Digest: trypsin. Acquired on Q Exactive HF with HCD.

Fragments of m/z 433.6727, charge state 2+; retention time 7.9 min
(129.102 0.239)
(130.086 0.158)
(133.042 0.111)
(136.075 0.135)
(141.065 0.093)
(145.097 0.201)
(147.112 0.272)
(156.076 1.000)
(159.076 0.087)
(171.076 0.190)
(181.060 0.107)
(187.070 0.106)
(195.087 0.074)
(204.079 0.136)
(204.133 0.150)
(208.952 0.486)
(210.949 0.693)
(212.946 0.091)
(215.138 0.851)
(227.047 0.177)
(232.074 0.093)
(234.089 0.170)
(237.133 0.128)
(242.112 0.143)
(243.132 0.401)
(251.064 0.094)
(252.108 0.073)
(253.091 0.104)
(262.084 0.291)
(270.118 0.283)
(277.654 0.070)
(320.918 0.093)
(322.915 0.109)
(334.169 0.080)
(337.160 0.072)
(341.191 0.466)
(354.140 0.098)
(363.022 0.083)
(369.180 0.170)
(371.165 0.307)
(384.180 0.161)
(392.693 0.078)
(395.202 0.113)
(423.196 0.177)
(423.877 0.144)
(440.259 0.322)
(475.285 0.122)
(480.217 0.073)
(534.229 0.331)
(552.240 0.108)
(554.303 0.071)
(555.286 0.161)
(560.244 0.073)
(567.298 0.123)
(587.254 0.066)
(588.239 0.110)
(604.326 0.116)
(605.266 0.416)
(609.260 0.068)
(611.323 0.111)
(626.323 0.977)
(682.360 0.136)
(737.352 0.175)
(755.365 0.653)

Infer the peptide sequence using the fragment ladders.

The precursor has m/z 433.6727 and charge 2+, which gives a neutral mass of 865.331 Da.

y series, C-terminal residue first, counted from water plus a proton (19.018):
y1 156.076: +137.058 = H
y2 270.118: +114.042 = N
y3 371.165: +101.047 = T
y4 534.229: +163.064 = Y
y5 605.266: +71.037 = A
Interval from the last y ion to the full peptide (MH+): 261.07 = a gap consistent with C(+57.02) + T, or M(+15.99) + N

These steps get as far as <261.07>AYTNH, leaving the gaps open.

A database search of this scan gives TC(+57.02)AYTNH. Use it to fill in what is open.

TC(+57.02) accounts for the 261.07 gap (calc. 261.078).
Total: 865.339 Da calculated, 865.331 Da from the precursor.

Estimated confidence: 99%
Annotation: 133.042: imm(C(cam)); 136.075: imm(Y); 156.076: y1+; 234.089: a2+; 252.108: y2-H2O+; 253.091: y2-NH3+; 262.084: b2+; 270.118: y2+; 354.140: y3-NH3+; 371.165: y3+; 534.229: y4+; 587.254: y5-H2O+; 588.239: y5-NH3+; 605.266: y5+